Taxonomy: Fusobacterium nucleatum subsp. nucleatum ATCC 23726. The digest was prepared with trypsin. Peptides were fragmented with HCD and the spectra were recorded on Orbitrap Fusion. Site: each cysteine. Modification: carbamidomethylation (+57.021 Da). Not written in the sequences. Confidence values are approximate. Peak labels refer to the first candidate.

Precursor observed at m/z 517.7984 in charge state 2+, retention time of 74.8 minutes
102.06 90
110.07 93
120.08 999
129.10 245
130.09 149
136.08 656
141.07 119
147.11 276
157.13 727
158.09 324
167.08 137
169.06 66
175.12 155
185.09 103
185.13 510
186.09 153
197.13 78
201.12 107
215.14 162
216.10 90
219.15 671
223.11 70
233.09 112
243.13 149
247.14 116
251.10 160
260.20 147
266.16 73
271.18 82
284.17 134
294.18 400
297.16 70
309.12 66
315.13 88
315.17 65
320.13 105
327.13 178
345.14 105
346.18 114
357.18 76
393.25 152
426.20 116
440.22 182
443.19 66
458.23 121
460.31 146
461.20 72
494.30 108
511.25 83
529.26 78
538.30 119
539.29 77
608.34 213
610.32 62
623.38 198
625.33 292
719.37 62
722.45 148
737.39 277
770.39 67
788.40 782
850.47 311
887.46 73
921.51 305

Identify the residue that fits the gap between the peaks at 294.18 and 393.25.
The separation is 99.07, consistent with valine (V) at residue mass 99.07.

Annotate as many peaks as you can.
{"147.11": "y1+ +K", "294.18": "y2+ +F", "393.25": "y3+ +V", "494.30": "y4+ +T", "608.34": "y5+ +N", "737.39": "y6+ +E", "850.47": "y7+ +L", "921.51": "y8+ +A", "185.13": "b2+ +IA", "129.10": "y1-H2O+", "130.09": "y1-NH3+", "719.37": "y6-H2O+", "157.13": "a2+", "297.16": "internal NTV-H2O", "315.17": "internal NTV", "327.13": "internal ENT-H2O", "345.14": "internal ENT", "357.18": "internal LEN", "458.23": "internal LENT", "102.06": "immonium E", "120.08": "immonium F"}

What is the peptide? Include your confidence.
IALENTVFK
Match probability: 99%
Not ruled out: none in contention
Another precursor seems to contribute: NAEVYSLLK [z=2] - b2+ 186.09, y2+ 260.20, b3+ 315.13, y4+ 460.31, y5+ 623.38, y6+ 722.45